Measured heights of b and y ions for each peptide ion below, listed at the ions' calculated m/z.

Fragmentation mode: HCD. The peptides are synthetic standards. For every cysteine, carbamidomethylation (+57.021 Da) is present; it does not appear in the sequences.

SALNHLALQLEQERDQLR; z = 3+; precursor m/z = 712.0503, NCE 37
159.076; 0.11 [b2]
175.119; 0.18 [y1]
272.160; 0.05 [b3]
288.203; 0.02 [y2]
344.198; 0.04 [y5++]
386.203; 0.03 [b4]
416.262; 0.25 [y3]
472.749; 0.07 [y7++]
523.262; 0.10 [b5]
531.289; 0.07 [y4]
537.270; 0.02 [y8++]
593.812; 0.05 [y9++]
636.346; 0.06 [b6]
657.842; 0.11 [y10++]
687.390; 0.04 [y5]
707.383; 0.04 [b7]
714.384; 0.27 [y11++]
749.902; 1.00 [y12++]
806.444; 0.82 [y13++]
820.468; 0.01 [b8]
874.974; 0.37 [y14++]
923.974; 0.05 [b16++]
931.995; 0.26 [y15++]
944.491; 0.01 [y7]
948.526; 0.03 [b9]
980.516; 0.02 [b17++]
988.537; 0.06 [y16++]

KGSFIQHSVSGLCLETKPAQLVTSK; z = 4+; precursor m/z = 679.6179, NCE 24
399.716; 0.25 [b7++]
443.233; 0.50 [b8++]
492.767; 0.25 [b9++]
822.414; 0.25 [b15++]
843.493; 0.75 [y8]
863.123; 0.75 [y24+++]
866.469; 1.00 [y16++]
916.003; 0.25 [y17++]
959.519; 0.25 [y18++]

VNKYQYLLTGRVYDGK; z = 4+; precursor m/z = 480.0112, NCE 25
147.113; 0.03 [y1]
204.134; 0.32 [y2]
214.119; 0.03 [b2]
317.171; 0.01 [b5++]
319.161; 0.01 [y3]
336.854; 0.02 [y9+++]
374.549; 0.01 [y10+++]
397.711; 0.04 [y7++]
398.703; 0.05 [b6++]
448.235; 0.26 [y8++]
455.245; 0.03 [b7++]
504.777; 0.65 [y9++]
505.277; 0.28 [b4]
561.319; 0.24 [y10++]
568.642; 0.23 [y14+++]
571.970; 0.06 [b14+++]
606.656; 1.00 [y15+++]
633.336; 0.05 [b5]
642.851; 0.15 [y11++]
706.880; 0.06 [y12++]
788.412; 0.18 [y13++]
794.416; 0.02 [y7]
796.399; 0.07 [b6]
895.463; 0.04 [y8]
909.483; 0.02 [b7]
1008.547; 0.02 [y9]

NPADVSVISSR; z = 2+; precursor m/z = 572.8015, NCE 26
175.119; 0.07 [y1]
212.103; 0.43 [b2]
262.151; 0.04 [y2]
283.140; 0.19 [b3]
349.183; 0.24 [y3]
398.167; 0.33 [b4]
462.267; 0.36 [y4]
497.235; 0.23 [b5]
515.780; 1.00 [y10++]
561.336; 0.32 [y5]
584.267; 0.07 [b6]
648.367; 0.94 [y6]
683.336; 0.03 [b7]
747.436; 0.43 [y7]
862.463; 0.83 [y8]
933.500; 0.40 [y9]

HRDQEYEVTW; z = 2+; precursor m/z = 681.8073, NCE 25
205.097; 0.32 [y1]
294.167; 0.02 [b2]
306.145; 0.89 [y2]
405.213; 0.03 [y3]
409.194; 0.03 [b3]
415.183; 0.05 [b6++]
479.704; 0.66 [b7++]
529.239; 0.80 [b8++]
534.256; 0.03 [y4]
537.253; 0.03 [b4]
579.762; 1.00 [b9++]
666.295; 0.09 [b5]
829.359; 0.12 [b6]
958.401; 0.46 [b7]
1057.470; 0.98 [b8]
1158.517; 0.27 [b9]

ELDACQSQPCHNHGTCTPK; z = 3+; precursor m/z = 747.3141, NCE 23
243.134; 0.18 [b2]
358.161; 0.12 [b3]
429.198; 0.12 [b4]
654.782; 1.00 [y11++]
717.287; 0.12 [b6]
718.812; 0.12 [y12++]
762.328; 0.59 [y13++]
826.357; 0.35 [y14++]
906.372; 0.65 [y15++]
932.378; 0.12 [b8]
941.891; 0.35 [y16++]
999.404; 0.94 [y17++]

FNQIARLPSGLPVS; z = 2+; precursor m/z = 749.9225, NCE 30
205.118; 0.04 [y2]
262.119; 0.08 [b2]
302.171; 0.92 [y3]
390.177; 0.12 [b3]
415.255; 0.02 [y4]
470.772; 0.01 [b8++]
503.261; 0.02 [b4]
542.799; 0.12 [b10++]
599.341; 0.13 [b11++]
647.867; 0.10 [b12++]
656.361; 0.08 [y7]
697.401; 0.02 [b13++]
730.399; 0.09 [b6]
769.445; 0.02 [y8]
843.484; 0.14 [b7]
925.547; 0.06 [y9]
940.536; 0.02 [b8]
996.584; 0.17 [y10]
1027.568; 0.03 [b9]
1084.590; 0.13 [b10]
1109.668; 0.09 [y11]
1197.674; 1.00 [b11]
1237.726; 0.04 [y12]

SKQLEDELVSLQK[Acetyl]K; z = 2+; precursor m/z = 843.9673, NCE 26
147.113; 0.11 [y1]
216.134; 0.47 [b2]
317.218; 0.41 [y2]
344.193; 0.38 [b3]
429.276; 0.02 [y7++]
445.277; 0.24 [y3]
457.277; 0.23 [b4]
558.361; 0.18 [y4]
586.320; 0.21 [b5]
645.393; 1.00 [y5]
672.374; 0.01 [y11++]
701.346; 0.20 [b6]
736.404; 0.12 [y12++]
744.461; 0.43 [y6]
770.914; 0.10 [b13++]
800.451; 0.14 [y13++]
830.389; 0.14 [b7]
857.545; 0.28 [y7]
943.473; 0.22 [b8]
986.588; 0.27 [y8]
1042.542; 0.45 [b9]
1101.615; 0.49 [y9]
1129.573; 0.09 [b10]
1230.658; 0.59 [y10]
1242.658; 0.10 [b11]
1343.742; 0.53 [y11]
1370.716; 0.11 [b12]
1471.800; 0.28 [y12]
1540.822; 0.05 [b13]

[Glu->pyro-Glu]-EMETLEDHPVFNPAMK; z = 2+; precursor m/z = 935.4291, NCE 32
147.113; 0.40 [y1]
243.080; 0.20 [b2]
278.153; 0.71 [y2]
349.190; 0.14 [y3]
372.122; 0.30 [b3]
446.243; 1.00 [y4]
452.241; 0.04 [y8++]
473.170; 0.70 [b4]
520.771; 0.11 [y9++]
560.286; 0.21 [y5]
578.284; 0.09 [y10++]
586.254; 0.16 [b5]
642.806; 0.05 [y11++]
699.348; 0.05 [y12++]
707.354; 0.20 [y6]
712.811; 0.02 [b12++]
715.297; 0.07 [b6]
749.872; 0.07 [y13++]
761.338; 0.02 [b13++]
806.423; 0.07 [y7]
814.393; 0.03 [y14++]
903.476; 0.93 [y8]
967.383; 0.44 [b8]
1040.535; 0.14 [y9]
1064.435; 0.05 [b9]
1155.562; 0.15 [y10]
1163.504; 0.20 [b10]
1284.604; 0.14 [y11]
1310.572; 0.22 [b11]
1424.615; 0.59 [b12]
1498.736; 0.01 [y13]
1521.668; 0.03 [b13]
1592.705; 0.12 [b14]
1723.745; 0.03 [b15]

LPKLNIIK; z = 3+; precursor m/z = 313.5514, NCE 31
147.113; 1.00 [y1]
211.144; 0.03 [b2]
260.197; 0.62 [y2]
283.687; 0.07 [b5++]
339.239; 0.26 [b3]
364.755; 0.09 [y6++]
373.281; 0.15 [y3]
413.281; 0.18 [y7++]
487.324; 0.27 [y4]
566.366; 0.59 [b5]
600.408; 0.78 [y5]
679.450; 0.08 [b6]
728.503; 0.70 [y6]

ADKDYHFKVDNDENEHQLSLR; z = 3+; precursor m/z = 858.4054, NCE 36
175.119; 0.82 [y1]
288.203; 0.14 [y2]
375.235; 0.48 [y3]
377.222; 0.25 [y6++]
430.193; 0.67 [b4]
488.319; 0.78 [y4]
616.378; 1.00 [y5]
730.315; 0.40 [b6]
735.334; 0.17 [y12++]
753.437; 0.89 [y6]
848.916; 0.27 [y14++]
877.384; 0.26 [b7]
882.479; 0.32 [y7]
990.980; 0.17 [y16++]
996.522; 0.46 [y8]
1125.565; 0.27 [y9]
1240.592; 0.13 [y10]
1354.635; 0.24 [y11]
1469.661; 0.22 [y12]
1568.730; 0.17 [y13]

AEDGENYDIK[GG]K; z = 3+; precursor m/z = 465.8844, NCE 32
147.113; 0.33 [y1]
201.087; 0.76 [b2]
316.114; 0.16 [b3]
373.135; 0.11 [b4]
389.251; 0.95 [y2]
390.716; 0.05 [y5++]
502.178; 0.13 [b5]
502.335; 0.59 [y3]
512.259; 0.03 [y7++]
540.770; 0.03 [y8++]
616.221; 0.15 [b6]
617.362; 1.00 [y4]
779.284; 0.03 [b7]
780.425; 0.46 [y5]
894.468; 0.33 [y6]
1023.511; 0.03 [y7]
1080.532; 0.04 [y8]

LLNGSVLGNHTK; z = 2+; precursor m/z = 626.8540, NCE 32
147.113; 0.12 [y1]
227.175; 0.59 [b2]
248.160; 0.10 [y2]
341.218; 0.10 [b3]
385.219; 0.12 [y3]
398.240; 0.06 [b4]
456.749; 0.08 [y9++]
485.272; 0.04 [b5]
499.262; 0.08 [y4]
513.770; 0.41 [y10++]
556.284; 0.53 [y5]
570.312; 0.22 [y11++]
584.340; 0.04 [b6]
669.368; 0.67 [y6]
768.436; 0.31 [y7]
855.468; 0.24 [y8]
912.490; 0.49 [y9]
1005.548; 0.02 [b10]
1026.533; 1.00 [y10]
1139.617; 0.06 [y11]

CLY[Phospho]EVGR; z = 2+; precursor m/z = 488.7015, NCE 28
175.119; 0.05 [y1]
232.140; 0.21 [y2]
274.122; 0.12 [b2]
331.209; 0.13 [y3]
408.686; 0.09 [y6++]
460.251; 0.19 [y4]
517.152; 0.06 [b3]
646.194; 0.04 [b4]
703.281; 1.00 [y5]
816.365; 0.18 [y6]